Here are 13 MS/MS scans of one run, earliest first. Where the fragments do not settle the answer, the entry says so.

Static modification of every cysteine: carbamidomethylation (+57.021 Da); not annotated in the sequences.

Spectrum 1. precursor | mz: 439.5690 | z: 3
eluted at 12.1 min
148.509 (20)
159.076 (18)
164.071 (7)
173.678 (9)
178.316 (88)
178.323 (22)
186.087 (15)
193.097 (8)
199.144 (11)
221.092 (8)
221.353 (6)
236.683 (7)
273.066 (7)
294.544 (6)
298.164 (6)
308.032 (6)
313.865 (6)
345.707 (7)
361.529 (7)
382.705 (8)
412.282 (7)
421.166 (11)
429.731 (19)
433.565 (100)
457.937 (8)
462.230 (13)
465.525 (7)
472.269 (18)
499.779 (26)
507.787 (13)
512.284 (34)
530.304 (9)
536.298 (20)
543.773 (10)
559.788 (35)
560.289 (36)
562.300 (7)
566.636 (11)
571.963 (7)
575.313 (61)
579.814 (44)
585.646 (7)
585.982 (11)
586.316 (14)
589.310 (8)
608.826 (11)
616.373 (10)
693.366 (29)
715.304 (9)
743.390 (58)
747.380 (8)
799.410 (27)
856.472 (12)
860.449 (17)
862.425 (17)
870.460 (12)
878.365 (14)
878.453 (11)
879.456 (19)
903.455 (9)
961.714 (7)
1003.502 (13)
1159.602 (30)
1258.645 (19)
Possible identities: {"TGSGAALEPTTRR": "very high, 99%"}
Share of listed intensity explained: 37%
Matched peaks:
148.509 (20) n/a
159.076 (18) b2
164.071 (7) n/a
173.678 (9) n/a
178.316 (88) n/a
178.323 (22) n/a
186.087 (15) n/a
193.097 (8) n/a
199.144 (11) n/a
221.092 (8) n/a
221.353 (6) n/a
236.683 (7) n/a
273.066 (7) n/a
294.544 (6) n/a
298.164 (6) n/a
308.032 (6) n/a
313.865 (6) n/a
345.707 (7) n/a
361.529 (7) n/a
382.705 (8) n/a
412.282 (7) n/a
421.166 (11) n/a
429.731 (19) n/a
433.565 (100) p-H2O^3
457.937 (8) n/a
462.230 (13) c6
465.525 (7) n/a
472.269 (18) y8^2
499.779 (26) z9^2
507.787 (13) y9^2
512.284 (34) n/a
530.304 (9) n/a
536.298 (20) y10^2
543.773 (10) n/a
559.788 (35) n/a
560.289 (36) n/a
562.300 (7) n/a
566.636 (11) n/a
571.963 (7) n/a
575.313 (61) c7
579.814 (44) y11^2
585.646 (7) n/a
585.982 (11) n/a
586.316 (14) n/a
589.310 (8) n/a
608.826 (11) n/a
616.373 (10) n/a
693.366 (29) n/a
715.304 (9) n/a
743.390 (58) z6
747.380 (8) n/a
799.410 (27) n/a
856.472 (12) z7
860.449 (17) n/a
862.425 (17) n/a
870.460 (12) n/a
878.365 (14) n/a
878.453 (11) n/a
879.456 (19) n/a
903.455 (9) n/a
961.714 (7) n/a
1003.502 (13) c11
1159.602 (30) c12
1258.645 (19) n/a

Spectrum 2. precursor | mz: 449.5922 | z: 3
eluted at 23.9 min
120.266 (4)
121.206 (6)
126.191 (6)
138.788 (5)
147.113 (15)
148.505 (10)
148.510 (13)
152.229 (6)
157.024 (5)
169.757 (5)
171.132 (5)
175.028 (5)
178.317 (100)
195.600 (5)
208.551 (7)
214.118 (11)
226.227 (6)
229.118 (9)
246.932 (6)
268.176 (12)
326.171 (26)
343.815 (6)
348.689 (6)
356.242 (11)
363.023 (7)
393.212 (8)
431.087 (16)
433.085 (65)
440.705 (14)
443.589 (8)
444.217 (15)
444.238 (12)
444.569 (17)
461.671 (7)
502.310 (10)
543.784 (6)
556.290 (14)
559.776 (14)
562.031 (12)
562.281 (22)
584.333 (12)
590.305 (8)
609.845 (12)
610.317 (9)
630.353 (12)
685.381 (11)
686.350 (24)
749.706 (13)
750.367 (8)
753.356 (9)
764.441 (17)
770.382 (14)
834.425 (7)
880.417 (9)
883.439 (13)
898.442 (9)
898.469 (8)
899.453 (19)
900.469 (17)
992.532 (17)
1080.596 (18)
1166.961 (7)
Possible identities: {"HLQPIGTMPKPK": "very low, 30%", "HLQPLGTMPKPK": "very low, 30%"}
The sequence fits with Ile and with Leu.
Matched peaks (top candidate):
120.266 (4) n/a
121.206 (6) n/a
126.191 (6) n/a
138.788 (5) n/a
147.113 (15) y1
148.505 (10) n/a
148.510 (13) n/a
152.229 (6) n/a
157.024 (5) n/a
169.757 (5) n/a
171.132 (5) n/a
175.028 (5) n/a
178.317 (100) n/a
195.600 (5) n/a
208.551 (7) n/a
214.118 (11) n/a
226.227 (6) n/a
229.118 (9) n/a
246.932 (6) n/a
268.176 (12) c2
326.171 (26) n/a
343.815 (6) n/a
348.689 (6) n/a
356.242 (11) z3
363.023 (7) n/a
393.212 (8) n/a
431.087 (16) n/a
433.085 (65) n/a
440.705 (14) n/a
443.589 (8) p-H2O^3
444.217 (15) n/a
444.238 (12) n/a
444.569 (17) n/a
461.671 (7) n/a
502.310 (10) n/a
543.784 (6) n/a
556.290 (14) n/a
559.776 (14) n/a
562.031 (12) n/a
562.281 (22) n/a
584.333 (12) z5
590.305 (8) n/a
609.845 (12) n/a
610.317 (9) n/a
630.353 (12) n/a
685.381 (11) z6
686.350 (24) n/a
749.706 (13) n/a
750.367 (8) n/a
753.356 (9) n/a
764.441 (17) c7
770.382 (14) n/a
834.425 (7) n/a
880.417 (9) n/a
883.439 (13) n/a
898.442 (9) n/a
898.469 (8) n/a
899.453 (19) n/a
900.469 (17) n/a
992.532 (17) c9
1080.596 (18) z10
1166.961 (7) n/a

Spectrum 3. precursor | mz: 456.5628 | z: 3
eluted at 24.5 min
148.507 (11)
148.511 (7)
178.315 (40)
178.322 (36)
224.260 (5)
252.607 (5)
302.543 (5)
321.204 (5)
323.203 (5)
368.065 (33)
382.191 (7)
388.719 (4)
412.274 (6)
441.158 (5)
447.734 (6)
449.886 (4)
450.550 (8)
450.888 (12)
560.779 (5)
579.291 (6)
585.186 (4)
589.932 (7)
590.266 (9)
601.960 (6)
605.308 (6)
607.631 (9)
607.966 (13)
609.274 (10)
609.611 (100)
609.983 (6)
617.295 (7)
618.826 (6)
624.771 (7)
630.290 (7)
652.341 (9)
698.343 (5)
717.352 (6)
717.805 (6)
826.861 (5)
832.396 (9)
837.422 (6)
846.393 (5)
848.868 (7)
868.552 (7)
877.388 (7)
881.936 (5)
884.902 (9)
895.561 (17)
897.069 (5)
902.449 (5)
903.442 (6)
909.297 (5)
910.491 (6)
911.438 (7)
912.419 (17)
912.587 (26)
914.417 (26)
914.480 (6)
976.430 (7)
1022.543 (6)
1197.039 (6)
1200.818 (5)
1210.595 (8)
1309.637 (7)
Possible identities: {"FRTTEQGEMIR": "low, 60%"}
Matched peaks:
148.507 (11) n/a
148.511 (7) n/a
178.315 (40) n/a
178.322 (36) n/a
224.260 (5) n/a
252.607 (5) n/a
302.543 (5) n/a
321.204 (5) c2
323.203 (5) n/a
368.065 (33) n/a
382.191 (7) b6^2
388.719 (4) n/a
412.274 (6) n/a
441.158 (5) n/a
447.734 (6) n/a
449.886 (4) n/a
450.550 (8) n/a
450.888 (12) p-NH3^3
560.779 (5) n/a
579.291 (6) n/a
585.186 (4) n/a
589.932 (7) n/a
590.266 (9) n/a
601.960 (6) n/a
605.308 (6) y5
607.631 (9) n/a
607.966 (13) n/a
609.274 (10) n/a
609.611 (100) n/a
609.983 (6) n/a
617.295 (7) n/a
618.826 (6) n/a
624.771 (7) n/a
630.290 (7) n/a
652.341 (9) c5
698.343 (5) n/a
717.352 (6) z6
717.805 (6) n/a
826.861 (5) n/a
832.396 (9) n/a
837.422 (6) c7
846.393 (5) z7
848.868 (7) n/a
868.552 (7) n/a
877.388 (7) n/a
881.936 (5) n/a
884.902 (9) n/a
895.561 (17) n/a
897.069 (5) n/a
902.449 (5) n/a
903.442 (6) n/a
909.297 (5) n/a
910.491 (6) n/a
911.438 (7) n/a
912.419 (17) n/a
912.587 (26) n/a
914.417 (26) n/a
914.480 (6) n/a
976.430 (7) n/a
1022.543 (6) n/a
1197.039 (6) n/a
1200.818 (5) n/a
1210.595 (8) c10
1309.637 (7) n/a

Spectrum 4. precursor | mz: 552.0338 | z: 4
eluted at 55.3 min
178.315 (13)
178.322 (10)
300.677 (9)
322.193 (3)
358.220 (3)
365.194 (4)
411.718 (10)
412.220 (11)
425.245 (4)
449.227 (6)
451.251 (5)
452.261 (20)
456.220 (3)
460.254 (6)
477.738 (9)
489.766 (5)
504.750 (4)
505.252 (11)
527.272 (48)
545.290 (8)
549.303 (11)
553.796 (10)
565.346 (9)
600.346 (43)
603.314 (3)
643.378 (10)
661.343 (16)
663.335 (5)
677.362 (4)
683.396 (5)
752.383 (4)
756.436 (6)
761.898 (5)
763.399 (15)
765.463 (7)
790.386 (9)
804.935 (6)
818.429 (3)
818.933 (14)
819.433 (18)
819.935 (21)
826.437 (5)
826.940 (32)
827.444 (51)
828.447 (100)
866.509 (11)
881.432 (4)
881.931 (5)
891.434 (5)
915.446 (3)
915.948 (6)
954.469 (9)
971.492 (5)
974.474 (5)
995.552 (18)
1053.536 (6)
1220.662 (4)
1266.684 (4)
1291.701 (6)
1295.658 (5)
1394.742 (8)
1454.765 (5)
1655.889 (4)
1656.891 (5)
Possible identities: unassigned

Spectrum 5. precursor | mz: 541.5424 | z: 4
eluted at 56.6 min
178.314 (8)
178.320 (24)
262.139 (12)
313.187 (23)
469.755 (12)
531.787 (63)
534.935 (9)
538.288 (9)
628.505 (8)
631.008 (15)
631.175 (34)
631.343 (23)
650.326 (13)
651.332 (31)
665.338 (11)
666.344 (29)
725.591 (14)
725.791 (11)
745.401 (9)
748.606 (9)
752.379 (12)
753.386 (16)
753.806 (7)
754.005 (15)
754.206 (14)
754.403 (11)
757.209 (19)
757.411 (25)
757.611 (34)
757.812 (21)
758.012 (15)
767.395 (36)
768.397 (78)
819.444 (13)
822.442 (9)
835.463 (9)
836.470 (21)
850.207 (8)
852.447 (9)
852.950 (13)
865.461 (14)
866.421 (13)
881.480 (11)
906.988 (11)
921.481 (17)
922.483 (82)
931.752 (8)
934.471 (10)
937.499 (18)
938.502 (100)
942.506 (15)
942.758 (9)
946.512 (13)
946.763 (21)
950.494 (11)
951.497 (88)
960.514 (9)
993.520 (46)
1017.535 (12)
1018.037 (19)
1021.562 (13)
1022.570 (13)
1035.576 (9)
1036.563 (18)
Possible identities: no reliable match
A peptide near this m/z would explain some peaks: AAGLTQYLDK/2 at m/z 540.29, with 262.139 is y2 | 313.187 is b4 | 538.288 is y4 | 666.344 is y5 | 767.395 is y6 | 937.499 is y8

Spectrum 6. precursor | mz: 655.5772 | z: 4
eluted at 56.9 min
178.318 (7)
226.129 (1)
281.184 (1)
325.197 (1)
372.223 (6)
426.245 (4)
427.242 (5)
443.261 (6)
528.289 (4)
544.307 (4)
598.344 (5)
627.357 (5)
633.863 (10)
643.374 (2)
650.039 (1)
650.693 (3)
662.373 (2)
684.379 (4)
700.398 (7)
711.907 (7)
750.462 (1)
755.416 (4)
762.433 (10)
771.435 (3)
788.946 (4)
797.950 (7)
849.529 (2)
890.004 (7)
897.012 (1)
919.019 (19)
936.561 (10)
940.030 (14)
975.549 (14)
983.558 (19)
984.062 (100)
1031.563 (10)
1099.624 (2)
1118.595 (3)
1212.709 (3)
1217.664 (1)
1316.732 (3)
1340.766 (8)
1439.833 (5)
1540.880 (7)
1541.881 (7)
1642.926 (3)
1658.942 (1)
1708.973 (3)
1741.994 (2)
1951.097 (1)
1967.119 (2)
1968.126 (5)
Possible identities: no peptide assigned
A peptide near this m/z would explain some peaks: AHVTKPVVSYIAGVTAPAGK/3 at m/z 656.04, with 372.223 is y4 | 443.261 is y5 | 544.307 is y6 | 643.374 is y7 | 700.398 is y8 | 771.435 is y9 | 1658.942 is y17

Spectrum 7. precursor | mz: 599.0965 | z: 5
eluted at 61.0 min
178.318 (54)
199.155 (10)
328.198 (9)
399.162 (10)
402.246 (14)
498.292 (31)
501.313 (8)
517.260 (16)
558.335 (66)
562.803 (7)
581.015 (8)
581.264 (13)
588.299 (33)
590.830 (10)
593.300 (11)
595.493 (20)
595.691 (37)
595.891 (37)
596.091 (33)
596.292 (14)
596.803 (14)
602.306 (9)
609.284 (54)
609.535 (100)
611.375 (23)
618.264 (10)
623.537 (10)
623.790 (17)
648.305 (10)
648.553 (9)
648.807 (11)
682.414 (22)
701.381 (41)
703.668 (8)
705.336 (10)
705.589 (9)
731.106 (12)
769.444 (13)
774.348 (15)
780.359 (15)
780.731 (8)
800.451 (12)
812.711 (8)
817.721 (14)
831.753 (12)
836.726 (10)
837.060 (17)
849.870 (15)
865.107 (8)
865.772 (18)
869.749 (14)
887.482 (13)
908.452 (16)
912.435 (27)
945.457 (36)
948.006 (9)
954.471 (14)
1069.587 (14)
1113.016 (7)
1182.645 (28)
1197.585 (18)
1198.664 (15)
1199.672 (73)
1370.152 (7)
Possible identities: none found
A peptide near this m/z would explain some peaks: VDALVIAPADSK/2 at m/z 599.84, with 498.292 is b5 | 517.260 is y5 | 588.299 is y6 | 611.375 is b6 | 682.414 is b7 | 701.381 is y7 | 800.451 is y8

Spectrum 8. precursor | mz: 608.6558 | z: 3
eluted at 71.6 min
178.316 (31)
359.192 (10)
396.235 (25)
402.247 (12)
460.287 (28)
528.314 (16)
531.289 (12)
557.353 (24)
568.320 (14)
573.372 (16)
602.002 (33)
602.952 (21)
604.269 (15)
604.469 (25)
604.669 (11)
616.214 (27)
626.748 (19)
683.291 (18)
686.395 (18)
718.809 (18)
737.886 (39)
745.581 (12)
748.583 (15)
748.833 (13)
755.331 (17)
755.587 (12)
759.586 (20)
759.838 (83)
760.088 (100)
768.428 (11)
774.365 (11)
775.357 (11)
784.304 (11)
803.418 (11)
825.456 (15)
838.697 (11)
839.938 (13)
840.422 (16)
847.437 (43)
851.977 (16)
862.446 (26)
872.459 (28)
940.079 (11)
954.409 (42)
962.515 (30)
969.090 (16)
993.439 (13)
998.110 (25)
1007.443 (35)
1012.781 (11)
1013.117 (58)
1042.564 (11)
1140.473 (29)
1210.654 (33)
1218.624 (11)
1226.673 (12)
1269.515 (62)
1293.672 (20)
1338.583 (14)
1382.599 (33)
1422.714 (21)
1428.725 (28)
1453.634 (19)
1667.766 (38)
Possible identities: not identified

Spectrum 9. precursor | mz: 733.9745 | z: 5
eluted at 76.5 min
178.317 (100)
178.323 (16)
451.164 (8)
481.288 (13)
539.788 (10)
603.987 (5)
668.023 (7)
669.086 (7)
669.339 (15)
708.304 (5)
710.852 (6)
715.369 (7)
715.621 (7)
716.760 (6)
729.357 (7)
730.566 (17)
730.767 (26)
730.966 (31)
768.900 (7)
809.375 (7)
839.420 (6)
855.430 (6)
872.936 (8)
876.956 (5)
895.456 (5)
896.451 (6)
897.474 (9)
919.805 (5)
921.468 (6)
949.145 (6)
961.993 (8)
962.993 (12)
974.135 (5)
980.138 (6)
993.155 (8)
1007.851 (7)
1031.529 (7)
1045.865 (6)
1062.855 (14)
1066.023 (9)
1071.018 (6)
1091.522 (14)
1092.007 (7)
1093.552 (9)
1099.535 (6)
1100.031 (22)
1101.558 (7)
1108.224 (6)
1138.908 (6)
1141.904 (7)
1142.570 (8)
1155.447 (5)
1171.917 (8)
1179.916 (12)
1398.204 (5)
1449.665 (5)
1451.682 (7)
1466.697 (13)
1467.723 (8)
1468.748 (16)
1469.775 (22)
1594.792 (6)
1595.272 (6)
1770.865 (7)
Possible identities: {"HTKPNPM[Oxidation]SGVQGGIVEKEAPLDASNVAIFNGETNK": "low, 50%"}
Matched peaks:
178.317 (100) n/a
178.323 (16) n/a
451.164 (8) n/a
481.288 (13) c4
539.788 (10) n/a
603.987 (5) n/a
668.023 (7) n/a
669.086 (7) n/a
669.339 (15) n/a
708.304 (5) n/a
710.852 (6) b14^2
715.369 (7) n/a
715.621 (7) n/a
716.760 (6) n/a
729.357 (7) n/a
730.566 (17) p-NH3^5
730.767 (26) p-NH3^5+i
730.966 (31) p-NH3^5+2i
768.900 (7) c15^2
809.375 (7) y7
839.420 (6) c7
855.430 (6) n/a
872.936 (8) z17^2
876.956 (5) n/a
895.456 (5) z26^3
896.451 (6) n/a
897.474 (9) c17^2
919.805 (5) y27^3
921.468 (6) n/a
949.145 (6) n/a
961.993 (8) c18^2
962.993 (12) n/a
974.135 (5) n/a
980.138 (6) n/a
993.155 (8) n/a
1007.851 (7) c29^3
1031.529 (7) n/a
1045.865 (6) c30^3
1062.855 (14) z31^3
1066.023 (9) z20^2
1071.018 (6) n/a
1091.522 (14) n/a
1092.007 (7) n/a
1093.552 (9) n/a
1099.535 (6) n/a
1100.031 (22) n/a
1101.558 (7) n/a
1108.224 (6) n/a
1138.908 (6) n/a
1141.904 (7) n/a
1142.570 (8) b22-H2O^2
1155.447 (5) n/a
1171.917 (8) n/a
1179.916 (12) n/a
1398.204 (5) n/a
1449.665 (5) n/a
1451.682 (7) n/a
1466.697 (13) n/a
1467.723 (8) n/a
1468.748 (16) n/a
1469.775 (22) n/a
1594.792 (6) n/a
1595.272 (6) n/a
1770.865 (7) n/a

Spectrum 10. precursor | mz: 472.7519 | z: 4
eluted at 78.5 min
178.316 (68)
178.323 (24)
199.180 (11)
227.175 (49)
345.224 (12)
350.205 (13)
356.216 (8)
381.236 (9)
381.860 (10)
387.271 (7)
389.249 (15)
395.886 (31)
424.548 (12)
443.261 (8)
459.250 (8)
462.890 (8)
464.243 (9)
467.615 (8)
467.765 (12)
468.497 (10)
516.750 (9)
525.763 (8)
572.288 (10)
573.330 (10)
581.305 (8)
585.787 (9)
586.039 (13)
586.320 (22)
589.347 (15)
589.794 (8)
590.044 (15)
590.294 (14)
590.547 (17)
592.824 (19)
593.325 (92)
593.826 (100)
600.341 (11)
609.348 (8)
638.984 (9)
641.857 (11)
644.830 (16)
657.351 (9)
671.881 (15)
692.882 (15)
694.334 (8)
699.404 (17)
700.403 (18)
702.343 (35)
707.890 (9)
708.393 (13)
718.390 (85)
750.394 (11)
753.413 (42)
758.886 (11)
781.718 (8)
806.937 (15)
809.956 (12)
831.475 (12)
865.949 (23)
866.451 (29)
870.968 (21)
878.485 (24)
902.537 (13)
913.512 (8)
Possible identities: no peptide assigned

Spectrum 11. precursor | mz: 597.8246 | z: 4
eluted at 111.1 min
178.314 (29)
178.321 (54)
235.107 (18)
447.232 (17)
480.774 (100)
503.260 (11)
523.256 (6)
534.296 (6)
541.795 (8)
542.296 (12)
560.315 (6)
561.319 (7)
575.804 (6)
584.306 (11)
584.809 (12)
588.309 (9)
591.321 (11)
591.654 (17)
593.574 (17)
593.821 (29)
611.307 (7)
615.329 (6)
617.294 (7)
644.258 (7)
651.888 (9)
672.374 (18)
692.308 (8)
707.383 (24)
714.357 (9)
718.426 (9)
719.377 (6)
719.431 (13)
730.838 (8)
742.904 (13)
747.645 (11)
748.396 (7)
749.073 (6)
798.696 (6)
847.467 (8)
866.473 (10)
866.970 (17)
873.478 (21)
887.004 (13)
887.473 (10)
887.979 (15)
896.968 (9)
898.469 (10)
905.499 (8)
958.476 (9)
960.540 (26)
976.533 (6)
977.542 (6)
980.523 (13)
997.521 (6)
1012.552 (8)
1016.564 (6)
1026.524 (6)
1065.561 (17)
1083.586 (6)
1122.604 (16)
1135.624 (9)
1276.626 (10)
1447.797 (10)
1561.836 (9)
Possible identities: no confident match

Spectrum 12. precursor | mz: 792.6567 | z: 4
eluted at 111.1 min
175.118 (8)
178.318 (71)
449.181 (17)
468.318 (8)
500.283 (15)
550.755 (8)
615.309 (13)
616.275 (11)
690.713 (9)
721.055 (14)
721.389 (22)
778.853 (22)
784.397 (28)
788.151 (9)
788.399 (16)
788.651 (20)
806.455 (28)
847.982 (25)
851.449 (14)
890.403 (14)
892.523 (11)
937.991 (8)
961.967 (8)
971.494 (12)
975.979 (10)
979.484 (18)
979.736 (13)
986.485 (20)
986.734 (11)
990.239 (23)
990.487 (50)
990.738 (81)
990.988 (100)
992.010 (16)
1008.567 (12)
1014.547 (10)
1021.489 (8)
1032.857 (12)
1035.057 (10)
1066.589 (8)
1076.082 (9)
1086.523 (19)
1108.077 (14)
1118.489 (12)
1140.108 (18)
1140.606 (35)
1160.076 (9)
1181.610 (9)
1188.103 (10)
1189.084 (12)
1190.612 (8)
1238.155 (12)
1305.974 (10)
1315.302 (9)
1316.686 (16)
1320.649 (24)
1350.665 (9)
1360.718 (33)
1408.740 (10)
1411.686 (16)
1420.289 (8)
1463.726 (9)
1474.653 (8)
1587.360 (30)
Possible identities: {"AACEAIEQQVNDQVGSAQGVDLSALKQPLK": "high, 90%"}
Share of listed intensity explained: 24%
Matched peaks:
175.118 (8) n/a
178.318 (71) n/a
449.181 (17) c4
468.318 (8) n/a
500.283 (15) n/a
550.755 (8) n/a
615.309 (13) n/a
616.275 (11) b6
690.713 (9) n/a
721.055 (14) n/a
721.389 (22) n/a
778.853 (22) n/a
784.397 (28) n/a
788.151 (9) p-H2O^4
788.399 (16) p-NH3^4
788.651 (20) p-NH3^4+i
806.455 (28) y16^2
847.982 (25) z17^2
851.449 (14) y24^3
890.403 (14) c8
892.523 (11) n/a
937.991 (8) n/a
961.967 (8) n/a
971.494 (12) n/a
975.979 (10) n/a
979.484 (18) n/a
979.736 (13) n/a
986.485 (20) n/a
986.734 (11) n/a
990.239 (23) n/a
990.487 (50) n/a
990.738 (81) n/a
990.988 (100) n/a
992.010 (16) n/a
1008.567 (12) n/a
1014.547 (10) n/a
1021.489 (8) n/a
1032.857 (12) y29^3
1035.057 (10) n/a
1066.589 (8) n/a
1076.082 (9) z21^2
1086.523 (19) n/a
1108.077 (14) n/a
1118.489 (12) n/a
1140.108 (18) z22^2
1140.606 (35) z22^2+i
1160.076 (9) n/a
1181.610 (9) n/a
1188.103 (10) n/a
1189.084 (12) n/a
1190.612 (8) n/a
1238.155 (12) n/a
1305.974 (10) n/a
1315.302 (9) n/a
1316.686 (16) n/a
1320.649 (24) n/a
1350.665 (9) c26^2
1360.718 (33) z26^2
1408.740 (10) n/a
1411.686 (16) n/a
1420.289 (8) n/a
1463.726 (9) n/a
1474.653 (8) c13
1587.360 (30) n/a

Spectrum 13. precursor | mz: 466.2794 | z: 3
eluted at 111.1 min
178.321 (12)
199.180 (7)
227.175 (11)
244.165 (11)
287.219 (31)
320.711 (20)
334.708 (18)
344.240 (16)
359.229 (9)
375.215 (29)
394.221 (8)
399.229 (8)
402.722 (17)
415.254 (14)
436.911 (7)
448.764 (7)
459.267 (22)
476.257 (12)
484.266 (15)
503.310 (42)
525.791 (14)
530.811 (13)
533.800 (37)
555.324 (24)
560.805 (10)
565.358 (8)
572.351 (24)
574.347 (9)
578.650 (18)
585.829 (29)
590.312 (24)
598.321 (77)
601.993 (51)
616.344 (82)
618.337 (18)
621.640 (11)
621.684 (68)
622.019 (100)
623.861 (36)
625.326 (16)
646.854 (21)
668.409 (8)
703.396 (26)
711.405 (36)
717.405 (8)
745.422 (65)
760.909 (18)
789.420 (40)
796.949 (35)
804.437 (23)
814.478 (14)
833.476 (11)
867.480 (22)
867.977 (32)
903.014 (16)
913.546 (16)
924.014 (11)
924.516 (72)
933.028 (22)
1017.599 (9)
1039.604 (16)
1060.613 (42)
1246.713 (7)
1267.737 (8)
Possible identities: not identified

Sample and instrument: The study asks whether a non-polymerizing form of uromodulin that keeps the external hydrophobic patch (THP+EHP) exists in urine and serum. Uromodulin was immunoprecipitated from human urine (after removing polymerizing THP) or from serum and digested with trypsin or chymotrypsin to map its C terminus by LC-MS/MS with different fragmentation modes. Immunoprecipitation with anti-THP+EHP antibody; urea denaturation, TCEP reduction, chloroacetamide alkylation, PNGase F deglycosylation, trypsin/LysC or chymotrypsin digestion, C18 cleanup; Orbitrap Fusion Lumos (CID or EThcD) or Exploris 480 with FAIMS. Conditions of this sample: organism: Homo sapiens; method: Orbitrap Fusion Lumos, trypsin digest, EThcD. The protease here was trypsin. Precursors were fragmented using EThcD.